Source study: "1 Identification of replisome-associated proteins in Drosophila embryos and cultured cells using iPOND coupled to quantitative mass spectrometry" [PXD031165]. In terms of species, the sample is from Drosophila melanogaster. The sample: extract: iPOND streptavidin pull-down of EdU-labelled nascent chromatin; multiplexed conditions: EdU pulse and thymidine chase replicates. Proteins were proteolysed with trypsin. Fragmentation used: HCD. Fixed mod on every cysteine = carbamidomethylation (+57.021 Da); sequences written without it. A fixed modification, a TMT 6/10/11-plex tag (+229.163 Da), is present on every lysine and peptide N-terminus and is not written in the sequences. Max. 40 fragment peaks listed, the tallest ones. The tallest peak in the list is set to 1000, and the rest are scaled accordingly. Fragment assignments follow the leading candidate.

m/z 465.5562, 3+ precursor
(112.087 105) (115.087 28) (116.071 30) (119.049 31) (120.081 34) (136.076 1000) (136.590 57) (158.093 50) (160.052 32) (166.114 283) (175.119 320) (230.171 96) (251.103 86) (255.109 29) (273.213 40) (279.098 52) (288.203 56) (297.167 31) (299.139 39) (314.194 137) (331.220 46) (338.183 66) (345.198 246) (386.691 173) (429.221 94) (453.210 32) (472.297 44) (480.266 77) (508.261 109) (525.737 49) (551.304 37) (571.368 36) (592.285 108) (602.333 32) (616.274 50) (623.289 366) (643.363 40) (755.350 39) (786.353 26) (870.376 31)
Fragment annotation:
m/z 112.087: imm R-NH3
m/z 136.076: imm Y
m/z 158.093: y1-NH3
m/z 166.114: y2 2+
m/z 175.119: y1
m/z 230.171: tag ion
m/z 251.103: int(YD-CO)
m/z 279.098: int(YD)
m/z 314.194: y2-NH3
m/z 331.220: y2
m/z 345.198: b1
m/z 386.691: y5 2+
m/z 429.221: y3-NH3
m/z 480.266: a2
m/z 508.261: b2
m/z 525.737: y7 2+
m/z 592.285: y4-NH3
m/z 623.289: b3
m/z 755.350: y5-NH3
m/z 786.353: b4
m/z 870.376: y6-NH3
Leading candidate: DYDYYDRR
Match confidence: 99%
PTMs: only the fixed ones; Molecular formula: C59[13C]4H88N15[15N]O20; Explained intensity: 82%; Bond coverage: 6 of 7; Protein: RNA-binding protein lark (lark, Q94901); Position in protein: 235-242; Neutral mass: 1393.647 Da; Residues the ladder does not order: Y5-D6